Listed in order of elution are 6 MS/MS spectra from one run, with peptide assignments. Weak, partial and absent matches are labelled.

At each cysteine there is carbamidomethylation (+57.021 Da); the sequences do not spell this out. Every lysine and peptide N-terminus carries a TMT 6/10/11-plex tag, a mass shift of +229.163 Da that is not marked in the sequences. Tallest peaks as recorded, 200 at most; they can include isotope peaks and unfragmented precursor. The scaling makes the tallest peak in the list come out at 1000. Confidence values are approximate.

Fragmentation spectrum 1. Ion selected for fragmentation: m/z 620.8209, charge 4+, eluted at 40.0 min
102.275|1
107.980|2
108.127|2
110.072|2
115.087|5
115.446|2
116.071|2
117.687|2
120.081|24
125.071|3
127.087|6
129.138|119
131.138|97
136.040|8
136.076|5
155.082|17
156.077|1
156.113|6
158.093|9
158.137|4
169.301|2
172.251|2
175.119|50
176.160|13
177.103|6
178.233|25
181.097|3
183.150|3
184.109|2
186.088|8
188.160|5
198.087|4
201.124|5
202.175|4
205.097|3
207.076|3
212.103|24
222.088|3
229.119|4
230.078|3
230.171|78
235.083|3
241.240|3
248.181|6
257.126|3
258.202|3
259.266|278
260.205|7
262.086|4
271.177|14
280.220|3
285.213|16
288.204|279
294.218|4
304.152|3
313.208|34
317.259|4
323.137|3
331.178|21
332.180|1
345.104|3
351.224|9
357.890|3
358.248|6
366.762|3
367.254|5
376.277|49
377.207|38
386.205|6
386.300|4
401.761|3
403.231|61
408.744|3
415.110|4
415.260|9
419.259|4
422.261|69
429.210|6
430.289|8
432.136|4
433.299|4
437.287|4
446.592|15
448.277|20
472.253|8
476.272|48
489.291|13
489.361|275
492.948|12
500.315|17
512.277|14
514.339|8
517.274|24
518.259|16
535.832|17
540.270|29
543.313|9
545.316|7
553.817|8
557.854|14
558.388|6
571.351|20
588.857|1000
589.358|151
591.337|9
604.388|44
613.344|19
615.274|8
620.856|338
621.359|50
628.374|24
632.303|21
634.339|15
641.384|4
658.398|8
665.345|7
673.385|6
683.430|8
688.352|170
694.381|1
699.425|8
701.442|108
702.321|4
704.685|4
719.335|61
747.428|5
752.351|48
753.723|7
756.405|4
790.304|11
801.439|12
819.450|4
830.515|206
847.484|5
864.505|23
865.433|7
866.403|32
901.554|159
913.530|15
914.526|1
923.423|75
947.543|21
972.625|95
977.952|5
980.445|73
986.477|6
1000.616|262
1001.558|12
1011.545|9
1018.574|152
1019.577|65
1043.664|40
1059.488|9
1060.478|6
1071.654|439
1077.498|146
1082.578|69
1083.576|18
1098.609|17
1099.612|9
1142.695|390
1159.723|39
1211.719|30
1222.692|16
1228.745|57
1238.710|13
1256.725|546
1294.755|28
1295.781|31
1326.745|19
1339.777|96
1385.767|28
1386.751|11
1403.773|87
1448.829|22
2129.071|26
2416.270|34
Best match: KQDAVAANM(ox)PGGFSNN(deam)DIR
ID confidence: moderate, 65%
Other candidates: KQDAVAANM(ox)PGGFSN(deam)NDIR, very low, 35%
The fragments leave the site open.
From protein: Spore cortex-lytic enzyme (sleB, P50739); Location: 176-194
Peak identities (top candidate): 120.081 -> F immonium, 127.087 -> int. PG-CO, 129.138 -> tag reporter, 131.138 -> tag reporter, 155.082 -> int. PG, 158.093 -> y1-NH3, 175.119 -> y1, 177.103 -> int. GF-CO, 186.088 -> int. AN, 201.124 -> int. DI-CO, 205.097 -> int. GF, 212.103 -> int. PGG, 229.119 -> int. DI, 230.078 -> int. NN(deam), 230.171 -> whole tag, 257.126 -> int. AAN, 262.086 -> int. NM(ox), 271.177 -> y2-NH3, 288.204 -> y2, 294.218 -> b1++, 345.104 -> int. NN(deam)D, 358.248 -> b2++, 386.205 -> y3-NH3, 403.231 -> y3, 432.136 -> int. SNN(deam)D, 518.259 -> y4, 615.274 -> y5-NH3, 632.303 -> y5, 719.335 -> y6, 830.515 -> b3, 866.403 -> y7, 901.554 -> b4, 923.423 -> y8, 972.625 -> a5, 980.445 -> y9, 1000.616 -> b5, 1043.664 -> a6, 1059.488 -> y10-H2O, 1060.478 -> y10-NH3, 1071.654 -> b6, 1077.498 -> y10, 1142.695 -> b7, 1339.777 -> b9-CH4SO, 1385.767 -> b9-H2O, 1386.751 -> b9-NH3, 1403.773 -> b9, 2129.071 -> b17-CH4SO

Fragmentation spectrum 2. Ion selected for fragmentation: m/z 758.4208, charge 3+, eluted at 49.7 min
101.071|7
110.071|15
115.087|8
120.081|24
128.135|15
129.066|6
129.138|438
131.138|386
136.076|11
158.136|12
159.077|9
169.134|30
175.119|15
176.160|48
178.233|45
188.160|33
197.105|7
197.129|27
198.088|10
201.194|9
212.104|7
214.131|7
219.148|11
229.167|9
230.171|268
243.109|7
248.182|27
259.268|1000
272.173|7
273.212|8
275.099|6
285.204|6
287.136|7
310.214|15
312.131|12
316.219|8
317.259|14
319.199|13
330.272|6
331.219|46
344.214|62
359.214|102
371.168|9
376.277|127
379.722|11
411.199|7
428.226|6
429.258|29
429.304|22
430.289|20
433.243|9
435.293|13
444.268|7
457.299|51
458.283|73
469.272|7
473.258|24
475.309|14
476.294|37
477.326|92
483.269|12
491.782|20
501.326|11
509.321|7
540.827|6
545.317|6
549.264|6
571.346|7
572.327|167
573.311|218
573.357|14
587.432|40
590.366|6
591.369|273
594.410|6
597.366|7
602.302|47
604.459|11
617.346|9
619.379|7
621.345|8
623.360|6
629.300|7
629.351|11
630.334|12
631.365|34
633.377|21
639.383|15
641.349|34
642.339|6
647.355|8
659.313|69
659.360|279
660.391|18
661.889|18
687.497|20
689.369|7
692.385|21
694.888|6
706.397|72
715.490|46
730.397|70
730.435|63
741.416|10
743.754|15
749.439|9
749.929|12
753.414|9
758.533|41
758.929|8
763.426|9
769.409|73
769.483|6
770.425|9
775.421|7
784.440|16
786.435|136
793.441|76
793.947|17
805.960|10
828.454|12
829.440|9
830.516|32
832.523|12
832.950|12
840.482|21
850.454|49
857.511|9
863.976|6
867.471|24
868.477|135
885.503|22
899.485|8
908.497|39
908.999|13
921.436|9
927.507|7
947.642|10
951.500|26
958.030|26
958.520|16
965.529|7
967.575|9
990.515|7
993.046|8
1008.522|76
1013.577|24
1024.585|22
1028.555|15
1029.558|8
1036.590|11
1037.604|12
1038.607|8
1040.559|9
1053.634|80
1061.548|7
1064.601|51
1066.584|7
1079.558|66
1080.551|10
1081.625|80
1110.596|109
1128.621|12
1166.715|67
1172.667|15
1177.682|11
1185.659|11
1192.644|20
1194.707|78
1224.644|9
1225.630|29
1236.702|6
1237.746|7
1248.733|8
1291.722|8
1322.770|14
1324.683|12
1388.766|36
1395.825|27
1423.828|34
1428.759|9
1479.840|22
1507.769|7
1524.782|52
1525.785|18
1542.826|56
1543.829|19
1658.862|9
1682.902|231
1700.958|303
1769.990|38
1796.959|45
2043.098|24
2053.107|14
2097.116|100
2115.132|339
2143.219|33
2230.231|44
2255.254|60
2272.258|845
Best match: EVN(deam)GRVPVIAGTGSN(deam)NTK
ID confidence: very high, 98%
Other candidates: -
Calculated mass: 2272.2429 Da; From protein: 4-hydroxy-tetrahydrodipicolinate synthase (dapA, Q04796); Location: 67-84
Peak identities: 128.135 -> tag reporter, 129.138 -> tag reporter, 131.138 -> tag reporter, 230.171 -> whole tag, 287.136 -> int. AGTG, 310.214 -> int. PVI, 331.219 -> a1, 359.214 -> b1, 376.277 -> y1, 428.226 -> int. VN(deam)GR, 430.289 -> a2, 458.283 -> b2, 477.326 -> y2, 483.269 -> b7-NH3++, 491.782 -> b7++, 545.317 -> a3, 573.311 -> b3, 573.357 -> y3-H2O, 591.369 -> y3, 630.334 -> b4, 633.377 -> b10++, 661.889 -> b11++, 689.369 -> y4-NH3, 694.888 -> y12++, 706.397 -> y4, 769.409 -> b5-NH3, 775.421 -> y5-H2O, 784.440 -> b14++, 786.435 -> b5, 832.950 -> b15-H2O++, 850.454 -> y6, 857.511 -> a6, 868.477 -> b6-NH3, 885.503 -> b6, 899.485 -> y16-H2O++, 908.497 -> y16++, 908.999 -> y16++ isotope, 951.500 -> y7, 958.030 -> y17++, 965.529 -> b7-NH3, 990.515 -> y8-H2O, 1008.522 -> y8, 1053.634 -> a8, 1061.548 -> y9-H2O, 1064.601 -> b8-NH3, 1079.558 -> y9, 1081.625 -> b8, 1166.715 -> a9, 1177.682 -> b9-NH3, 1192.644 -> y10, 1194.707 -> b9, 1291.722 -> y11, 1322.770 -> b11, 1388.766 -> y12, 1395.825 -> a12, 1423.828 -> b12, 1682.902 -> b15, 1700.958 -> y15, 1796.959 -> b16

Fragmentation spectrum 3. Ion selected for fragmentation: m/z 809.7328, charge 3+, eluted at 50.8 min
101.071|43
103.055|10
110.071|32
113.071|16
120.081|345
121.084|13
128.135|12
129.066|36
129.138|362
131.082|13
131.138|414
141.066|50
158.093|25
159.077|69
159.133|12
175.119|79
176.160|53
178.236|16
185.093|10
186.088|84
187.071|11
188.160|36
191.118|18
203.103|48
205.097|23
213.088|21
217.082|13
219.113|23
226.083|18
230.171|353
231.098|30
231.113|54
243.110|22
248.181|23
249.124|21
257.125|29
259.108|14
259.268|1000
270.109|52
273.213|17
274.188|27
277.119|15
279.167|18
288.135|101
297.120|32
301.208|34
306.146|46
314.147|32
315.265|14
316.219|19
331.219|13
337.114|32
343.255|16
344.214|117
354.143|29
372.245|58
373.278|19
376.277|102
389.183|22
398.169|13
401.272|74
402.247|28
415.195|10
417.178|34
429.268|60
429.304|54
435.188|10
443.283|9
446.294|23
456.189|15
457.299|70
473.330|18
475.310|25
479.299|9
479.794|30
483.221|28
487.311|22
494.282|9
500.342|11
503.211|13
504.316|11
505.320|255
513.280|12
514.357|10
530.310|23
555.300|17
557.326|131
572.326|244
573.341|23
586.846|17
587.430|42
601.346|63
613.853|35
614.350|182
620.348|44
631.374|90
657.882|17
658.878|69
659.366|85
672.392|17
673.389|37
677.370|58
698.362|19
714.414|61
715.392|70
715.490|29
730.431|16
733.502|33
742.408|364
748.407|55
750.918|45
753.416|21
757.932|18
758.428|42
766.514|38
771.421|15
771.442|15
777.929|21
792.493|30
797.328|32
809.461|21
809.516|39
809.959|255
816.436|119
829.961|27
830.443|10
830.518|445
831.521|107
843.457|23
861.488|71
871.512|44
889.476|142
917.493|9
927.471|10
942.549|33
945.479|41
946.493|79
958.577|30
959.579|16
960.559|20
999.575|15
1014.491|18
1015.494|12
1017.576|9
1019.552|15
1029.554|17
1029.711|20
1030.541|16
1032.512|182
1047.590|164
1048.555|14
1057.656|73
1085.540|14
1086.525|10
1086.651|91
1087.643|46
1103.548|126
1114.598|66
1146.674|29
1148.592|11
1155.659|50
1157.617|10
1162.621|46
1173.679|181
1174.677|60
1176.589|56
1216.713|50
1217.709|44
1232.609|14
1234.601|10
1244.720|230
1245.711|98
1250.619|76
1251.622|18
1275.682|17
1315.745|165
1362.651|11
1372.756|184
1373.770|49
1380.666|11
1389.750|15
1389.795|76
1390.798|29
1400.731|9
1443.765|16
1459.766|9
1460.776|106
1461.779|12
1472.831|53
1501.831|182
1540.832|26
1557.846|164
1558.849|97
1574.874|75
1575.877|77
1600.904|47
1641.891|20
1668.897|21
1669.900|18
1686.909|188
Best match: AAGQGQFGTEFASETDAQQVR
ID confidence: very high, 99%
Other candidates: -
Calculated mass: 2426.1665 Da; From protein: Small, acid-soluble spore protein gamma-type (P84585); Location: 48-68
Peak identities: 101.071 -> Q immonium, 120.081 -> F immonium, 121.084 -> F immonium isotope, 128.135 -> tag reporter, 129.138 -> tag reporter, 131.138 -> tag reporter, 158.093 -> y1-NH3, 175.119 -> y1, 230.171 -> whole tag, 273.213 -> a1, 274.188 -> y2, 301.208 -> b1, 372.245 -> b2, 401.272 -> a3, 402.247 -> y3, 429.268 -> b3, 513.280 -> y4-NH3, 530.310 -> y4, 557.326 -> b4, 601.346 -> y5, 614.350 -> b5, 698.362 -> y6-H2O, 714.414 -> a6, 742.408 -> b6, 889.476 -> b7, 946.493 -> b8, 1086.525 -> y10-H2O, 1148.592 -> a10, 1176.589 -> b10

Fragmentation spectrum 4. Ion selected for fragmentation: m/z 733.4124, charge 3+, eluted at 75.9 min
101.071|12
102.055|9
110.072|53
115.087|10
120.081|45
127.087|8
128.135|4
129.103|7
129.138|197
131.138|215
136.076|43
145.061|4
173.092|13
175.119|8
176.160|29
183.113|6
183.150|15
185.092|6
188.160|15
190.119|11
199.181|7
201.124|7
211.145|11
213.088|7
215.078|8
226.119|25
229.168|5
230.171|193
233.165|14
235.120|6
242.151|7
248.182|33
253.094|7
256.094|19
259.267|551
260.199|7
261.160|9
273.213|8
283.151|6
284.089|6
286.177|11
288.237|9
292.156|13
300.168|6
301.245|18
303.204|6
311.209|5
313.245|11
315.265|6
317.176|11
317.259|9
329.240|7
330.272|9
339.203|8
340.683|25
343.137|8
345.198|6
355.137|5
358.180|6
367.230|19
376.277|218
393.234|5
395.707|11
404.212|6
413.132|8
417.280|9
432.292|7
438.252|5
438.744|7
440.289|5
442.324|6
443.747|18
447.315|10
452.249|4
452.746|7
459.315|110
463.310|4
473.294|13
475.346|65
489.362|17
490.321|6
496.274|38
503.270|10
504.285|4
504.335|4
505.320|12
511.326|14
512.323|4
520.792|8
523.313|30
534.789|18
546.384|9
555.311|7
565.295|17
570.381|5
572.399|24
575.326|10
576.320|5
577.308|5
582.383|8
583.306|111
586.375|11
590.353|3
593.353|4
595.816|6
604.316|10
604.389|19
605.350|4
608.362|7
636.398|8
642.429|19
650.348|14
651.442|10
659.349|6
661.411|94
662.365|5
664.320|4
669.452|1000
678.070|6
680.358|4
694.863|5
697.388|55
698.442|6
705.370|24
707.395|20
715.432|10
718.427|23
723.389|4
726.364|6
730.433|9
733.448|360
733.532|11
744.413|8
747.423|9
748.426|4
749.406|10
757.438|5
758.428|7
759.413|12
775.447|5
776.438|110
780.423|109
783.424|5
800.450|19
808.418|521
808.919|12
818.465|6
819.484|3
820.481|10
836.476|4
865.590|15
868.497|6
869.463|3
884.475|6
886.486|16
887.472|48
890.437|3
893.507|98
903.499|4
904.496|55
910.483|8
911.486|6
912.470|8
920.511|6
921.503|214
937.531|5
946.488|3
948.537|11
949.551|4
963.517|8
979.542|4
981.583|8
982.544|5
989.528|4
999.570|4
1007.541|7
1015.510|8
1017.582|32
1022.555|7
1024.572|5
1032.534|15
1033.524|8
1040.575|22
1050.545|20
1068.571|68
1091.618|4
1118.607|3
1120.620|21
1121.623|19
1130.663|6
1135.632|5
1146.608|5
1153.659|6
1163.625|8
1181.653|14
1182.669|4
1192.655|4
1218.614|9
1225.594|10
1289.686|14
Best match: HESPQIFIIQN(deam)GEVK
ID confidence: very high, 99%
Other candidates: -
Calculated mass: 2197.2149 Da; From protein: Monothiol bacilliredoxin BrxC (brxC, P39914); Location: 76-90
Peak identities: 101.071 -> Q immonium, 102.055 -> E immonium, 110.072 -> H immonium, 120.081 -> F immonium, 128.135 -> tag reporter, 129.138 -> tag reporter, 131.138 -> tag reporter, 185.092 -> int. SP, 226.119 -> int. PQ, 230.171 -> whole tag, 233.165 -> int. IF-CO, 242.151 -> int. QI, 261.160 -> int. IF, 283.151 -> b3-H2O++, 292.156 -> b3++, 339.203 -> int. PQI, 340.683 -> b4++, 367.230 -> b1, 376.277 -> y1, 395.707 -> b5-H2O++, 443.747 -> y6-H2O++, 452.249 -> b6-H2O++, 475.346 -> y2, 496.274 -> b2, 534.789 -> b7++, 555.311 -> a3, 565.295 -> b3-H2O, 583.306 -> b3, 586.375 -> y3-H2O, 604.389 -> y3, 661.411 -> y4, 680.358 -> b4, 758.428 -> y5-H2O, 759.413 -> y5-NH3, 776.438 -> y5, 780.423 -> a5, 808.418 -> b5, 886.486 -> y6-H2O, 887.472 -> y6-NH3, 893.507 -> a6, 903.499 -> b6-H2O, 904.496 -> y6, 921.503 -> b6, 999.570 -> y7-H2O, 1017.582 -> y7, 1040.575 -> a7, 1068.571 -> b7, 1130.663 -> y8, 1153.659 -> a8, 1181.653 -> b8

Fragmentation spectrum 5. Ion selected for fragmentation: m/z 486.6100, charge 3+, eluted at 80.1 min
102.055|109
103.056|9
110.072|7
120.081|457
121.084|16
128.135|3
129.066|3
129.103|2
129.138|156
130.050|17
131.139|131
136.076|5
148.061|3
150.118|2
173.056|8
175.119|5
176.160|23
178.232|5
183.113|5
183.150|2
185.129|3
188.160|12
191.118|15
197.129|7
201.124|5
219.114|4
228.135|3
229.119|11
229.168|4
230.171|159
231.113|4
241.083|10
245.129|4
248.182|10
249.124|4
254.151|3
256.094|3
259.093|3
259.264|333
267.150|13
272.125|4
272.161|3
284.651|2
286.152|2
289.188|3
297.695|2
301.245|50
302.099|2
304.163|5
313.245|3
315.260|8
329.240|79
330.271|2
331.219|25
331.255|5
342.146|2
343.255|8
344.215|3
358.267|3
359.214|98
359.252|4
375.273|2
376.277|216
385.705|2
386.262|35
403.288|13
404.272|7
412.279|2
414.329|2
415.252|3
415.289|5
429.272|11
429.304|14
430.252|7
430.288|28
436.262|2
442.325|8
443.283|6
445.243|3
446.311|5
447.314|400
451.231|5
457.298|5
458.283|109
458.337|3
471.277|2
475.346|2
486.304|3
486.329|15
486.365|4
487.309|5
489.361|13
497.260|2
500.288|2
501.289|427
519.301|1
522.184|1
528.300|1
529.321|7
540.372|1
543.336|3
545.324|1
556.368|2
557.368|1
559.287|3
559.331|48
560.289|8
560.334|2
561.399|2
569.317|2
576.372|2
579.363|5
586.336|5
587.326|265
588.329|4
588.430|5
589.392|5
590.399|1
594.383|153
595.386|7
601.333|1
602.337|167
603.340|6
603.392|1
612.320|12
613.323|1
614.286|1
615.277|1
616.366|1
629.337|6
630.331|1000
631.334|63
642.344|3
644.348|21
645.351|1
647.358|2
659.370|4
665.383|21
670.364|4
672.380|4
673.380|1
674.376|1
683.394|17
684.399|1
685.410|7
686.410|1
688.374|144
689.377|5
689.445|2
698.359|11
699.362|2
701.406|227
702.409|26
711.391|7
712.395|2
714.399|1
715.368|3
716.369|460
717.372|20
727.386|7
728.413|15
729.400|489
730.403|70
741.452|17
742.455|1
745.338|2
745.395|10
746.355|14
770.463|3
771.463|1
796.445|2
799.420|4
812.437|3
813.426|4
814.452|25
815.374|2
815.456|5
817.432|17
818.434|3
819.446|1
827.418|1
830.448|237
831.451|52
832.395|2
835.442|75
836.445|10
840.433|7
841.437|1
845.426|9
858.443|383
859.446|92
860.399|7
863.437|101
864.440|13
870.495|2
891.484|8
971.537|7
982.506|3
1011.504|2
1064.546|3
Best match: EVEEFFAK as its M+1 isotope
ID confidence: very high, 99%
Other candidates: -
Calculated mass: 1455.8015 Da; From protein: Adenylosuccinate lyase (purB, P12047); Location: 250-257
Peak identities: 102.055 -> E immonium, 120.081 -> F immonium, 121.084 -> F immonium isotope, 128.135 -> tag reporter, 129.138 -> tag reporter, 131.139 -> tag reporter, 230.171 -> whole tag, 297.695 -> y3++, 331.219 -> a1, 358.267 -> y1-H2O, 359.214 -> b1, 359.252 -> y1-NH3, 376.277 -> y1, 429.304 -> y2-H2O, 430.288 -> a2, 447.314 -> y2, 458.283 -> b2, 559.331 -> a3, 560.334 -> a3 isotope, 569.317 -> b3-H2O, 576.372 -> y3-H2O, 587.326 -> b3, 588.329 -> b3 isotope, 594.383 -> y3, 595.386 -> y3 isotope, 688.374 -> a4, 689.377 -> a4 isotope, 698.359 -> b4-H2O, 699.362 -> b4-H2O isotope, 716.369 -> b4, 717.372 -> b4 isotope, 741.452 -> y4, 742.455 -> y4 isotope, 835.442 -> a5, 836.445 -> a5 isotope, 845.426 -> b5-H2O, 863.437 -> b5, 864.440 -> b5 isotope, 870.495 -> y5, 982.506 -> y6-NH3

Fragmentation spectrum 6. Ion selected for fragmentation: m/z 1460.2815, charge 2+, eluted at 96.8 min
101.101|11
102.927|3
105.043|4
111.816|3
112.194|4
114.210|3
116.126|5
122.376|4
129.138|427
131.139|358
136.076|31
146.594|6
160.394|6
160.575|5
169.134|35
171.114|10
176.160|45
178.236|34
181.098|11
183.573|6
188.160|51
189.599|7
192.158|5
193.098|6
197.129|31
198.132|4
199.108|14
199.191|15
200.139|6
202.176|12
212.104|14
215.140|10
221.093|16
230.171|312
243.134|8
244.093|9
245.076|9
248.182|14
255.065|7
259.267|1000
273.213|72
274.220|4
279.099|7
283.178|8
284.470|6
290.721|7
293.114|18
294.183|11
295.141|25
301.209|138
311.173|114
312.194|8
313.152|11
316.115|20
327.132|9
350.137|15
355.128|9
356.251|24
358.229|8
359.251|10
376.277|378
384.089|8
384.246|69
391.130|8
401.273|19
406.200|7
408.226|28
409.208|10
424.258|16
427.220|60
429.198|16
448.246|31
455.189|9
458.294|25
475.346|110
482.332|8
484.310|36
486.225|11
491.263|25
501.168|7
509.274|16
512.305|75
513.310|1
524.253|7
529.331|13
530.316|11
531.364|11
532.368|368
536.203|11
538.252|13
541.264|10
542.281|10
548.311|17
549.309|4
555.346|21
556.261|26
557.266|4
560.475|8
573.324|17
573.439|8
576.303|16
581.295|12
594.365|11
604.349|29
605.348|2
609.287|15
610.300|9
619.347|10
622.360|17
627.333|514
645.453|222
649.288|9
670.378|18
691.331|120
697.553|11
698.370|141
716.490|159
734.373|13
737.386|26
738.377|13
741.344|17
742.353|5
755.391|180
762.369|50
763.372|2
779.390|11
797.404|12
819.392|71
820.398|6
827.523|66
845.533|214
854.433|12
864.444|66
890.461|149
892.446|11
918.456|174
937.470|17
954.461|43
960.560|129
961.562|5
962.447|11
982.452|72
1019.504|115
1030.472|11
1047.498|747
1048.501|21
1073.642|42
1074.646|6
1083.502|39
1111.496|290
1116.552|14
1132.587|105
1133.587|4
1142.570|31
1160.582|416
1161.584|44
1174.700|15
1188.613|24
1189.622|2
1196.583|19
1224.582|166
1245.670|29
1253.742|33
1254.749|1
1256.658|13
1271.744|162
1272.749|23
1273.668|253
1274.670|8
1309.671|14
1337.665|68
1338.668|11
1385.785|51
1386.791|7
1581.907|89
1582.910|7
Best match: AM(ox)QDAGYEIIPVNPTIDEALGVK as its M+1 isotope
ID confidence: very high, 99%
Other candidates: -
Calculated mass: 2917.5513 Da; From protein: Uncharacterized protein YneT (yneT, Q45065); Location: 38-60
Peak identities: 129.138 -> tag reporter, 131.139 -> tag reporter, 136.076 -> Y immonium, 230.171 -> whole tag, 244.093 -> int. DAG, 273.213 -> a1, 294.183 -> int. PTI-H2O, 295.141 -> int. NPT-H2O, 301.209 -> b1, 311.173 -> int. PVN, 312.194 -> int. PTI, 313.152 -> int. NPT, 316.115 -> int. DEA, 350.137 -> int. GYE, 359.251 -> y1-NH3, 376.277 -> y1, 384.246 -> b2-CH4SO, 391.130 -> int. M(ox)QD, 406.200 -> int. YEI, 408.226 -> int. PVNP, 424.258 -> int. IPVN, 427.220 -> int. PTID, 429.198 -> int. IDEA, 448.246 -> b2, 475.346 -> y2, 509.274 -> int. PVNPT, 512.305 -> b3-CH4SO, 513.310 -> b3-CH4SO isotope, 532.368 -> y3, 548.311 -> a3, 549.309 -> a3 isotope, 556.261 -> int. PTIDE, 557.266 -> int. PTIDE isotope, 576.303 -> b3, 622.360 -> int. PVNPTI, 627.333 -> b4-CH4SO, 645.453 -> y4, 691.331 -> b4, 698.370 -> b5-CH4SO, 716.490 -> y5, 734.373 -> a5, 755.391 -> b6-CH4SO, 762.369 -> b5, 763.372 -> b5 isotope, 819.392 -> b6, 820.398 -> b6 isotope, 827.523 -> y6-H2O, 845.533 -> y6, 918.456 -> b7-CH4SO, 954.461 -> a7, 960.560 -> y7, 961.562 -> y7 isotope, 982.452 -> b7, 1047.498 -> b8-CH4SO, 1048.501 -> b8-CH4SO isotope, 1073.642 -> y8, 1074.646 -> y8 isotope, 1083.502 -> a8, 1111.496 -> b8, 1160.582 -> b9-CH4SO, 1161.584 -> b9-CH4SO isotope, 1174.700 -> y9, 1196.583 -> a9, 1224.582 -> b9, 1253.742 -> y10-H2O, 1254.749 -> y10-H2O isotope, 1271.744 -> y10, 1272.749 -> y10 isotope, 1273.668 -> b10-CH4SO, 1274.670 -> b10-CH4SO isotope, 1309.671 -> a10, 1337.665 -> b10, 1338.668 -> b10 isotope, 1385.785 -> y11, 1386.791 -> y11 isotope, 1581.907 -> y13, 1582.910 -> y13 isotope

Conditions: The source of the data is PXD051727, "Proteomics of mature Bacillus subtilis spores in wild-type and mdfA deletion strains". Derived from Bacillus subtilis PY79. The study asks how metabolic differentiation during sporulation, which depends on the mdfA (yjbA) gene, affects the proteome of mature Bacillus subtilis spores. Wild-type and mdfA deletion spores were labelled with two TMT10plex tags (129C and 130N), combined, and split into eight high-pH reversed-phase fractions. Peptides were generated by digestion with trypsin. MS/MS acquired on Orbitrap Fusion.